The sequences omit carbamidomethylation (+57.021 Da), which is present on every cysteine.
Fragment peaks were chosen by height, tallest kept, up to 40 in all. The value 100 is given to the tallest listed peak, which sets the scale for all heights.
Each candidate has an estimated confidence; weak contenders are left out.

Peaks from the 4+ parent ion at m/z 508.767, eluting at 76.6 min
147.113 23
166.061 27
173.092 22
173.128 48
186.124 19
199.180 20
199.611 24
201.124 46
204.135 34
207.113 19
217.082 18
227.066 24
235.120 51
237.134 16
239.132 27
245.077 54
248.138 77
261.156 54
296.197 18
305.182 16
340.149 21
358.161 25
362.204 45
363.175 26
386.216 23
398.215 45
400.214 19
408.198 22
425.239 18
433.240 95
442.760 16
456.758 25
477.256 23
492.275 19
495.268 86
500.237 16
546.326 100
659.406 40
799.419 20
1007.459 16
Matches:
1. LSLVHPQHIAYYDPHGGK (90%)
Elemental formula: C94H138N26O25 | Calculated monoisotopic mass: 2031.0326 Da | Explained intensity: 40% | Bonds covered: 8 of 17 | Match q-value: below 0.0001 | Taxon: Caenorhabditis elegans | Stretches of unproven order: L1-S2, L3-H8, A10-D13
Fragment assignments:
147.113 23 y1
166.061 27 unknown
173.092 22 unknown
173.128 48 a2
186.124 19 y2-H2O
199.180 20 unknown
199.611 24 y4 2+
201.124 46 b2
204.135 34 y2
207.113 19 unknown
217.082 18 unknown
227.066 24 unknown
235.120 51 unknown
237.134 16 unknown
239.132 27 unknown
245.077 54 unknown
248.138 77 y5 2+
261.156 54 y3
296.197 18 b3-H2O
305.182 16 unknown
340.149 21 unknown
358.161 25 unknown
362.204 45 unknown
363.175 26 unknown
386.216 23 unknown
398.215 45 y4
400.214 19 unknown
408.198 22 unknown
425.239 18 unknown
433.240 95 unknown
442.760 16 unknown
456.758 25 b8 2+
477.256 23 unknown
492.275 19 unknown
495.268 86 y5
500.237 16 internal-HPQH
546.326 100 unknown
659.406 40 unknown
799.419 20 unknown
1007.459 16 y9

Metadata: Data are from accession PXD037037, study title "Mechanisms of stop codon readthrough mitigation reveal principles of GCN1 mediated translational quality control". Organisms in this study: Caenorhabditis elegans and Homo sapiens. Proteolysis: trypsin. MS instrument: Q Exactive HF | fragmentation: HCD.